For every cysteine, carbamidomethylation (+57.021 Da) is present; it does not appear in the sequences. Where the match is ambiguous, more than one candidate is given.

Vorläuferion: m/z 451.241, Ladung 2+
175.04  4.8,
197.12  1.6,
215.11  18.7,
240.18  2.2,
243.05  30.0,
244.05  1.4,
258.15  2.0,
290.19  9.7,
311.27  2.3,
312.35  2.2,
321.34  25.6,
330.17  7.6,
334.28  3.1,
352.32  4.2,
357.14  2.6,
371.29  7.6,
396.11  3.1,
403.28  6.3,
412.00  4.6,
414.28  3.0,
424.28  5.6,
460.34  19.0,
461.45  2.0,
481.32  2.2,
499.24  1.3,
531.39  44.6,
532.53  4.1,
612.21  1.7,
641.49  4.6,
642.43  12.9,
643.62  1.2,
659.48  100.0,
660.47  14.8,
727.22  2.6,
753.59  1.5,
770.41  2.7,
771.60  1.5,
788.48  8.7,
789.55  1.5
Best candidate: IEQAGLDR
Reliability: 99%
Mods: none | Formula: C37H64N12O14 | Share of listed intensity explained: 90% | Bond coverage: 7 of 7 | Source protein: Rqc2 homolog RqcH (rqcH, O34693) | Location: 91-98 | Precursor neutral mass: 900.467 Da | Residues whose order the peaks leave open: none
Fragment ions: 175.04 -> y1; 290.19 -> y2; 403.28 -> y3; 460.34 -> y4; 531.39 -> y5; 659.48 -> y6; 330.17 -> y6^2; 788.48 -> y7; 243.05 -> b2; 371.29 -> b3; 641.49 -> y6-H2O; 642.43 -> y6-NH3; 321.34 -> y6-H2O^2; 770.41 -> y7-H2O; 424.28 -> b4-H2O; 481.32 -> b5-H2O; 215.11 -> a2; 414.28 -> a4; 461.45 -> y4 iso1; 532.53 -> y5 iso1; 643.62 -> y6-NH3 iso1; 660.47 -> y6 iso1; 771.60 -> y7-H2O iso1; 789.55 -> y7 iso1

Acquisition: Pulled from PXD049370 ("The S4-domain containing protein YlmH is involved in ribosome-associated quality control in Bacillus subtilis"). Sample organism: Bacillus subtilis subsp. subtilis str. 168. Sample conditions: strain: 168; material: cells; medium: LB; extract: anti-FLAG affinity pull-down, in-gel tryptic digest. enzyme=trypsin. Tandem mass spectra were obtained on Q Exactive Plus. Fragment masses are of low resolution, good to about 0.5 m/z.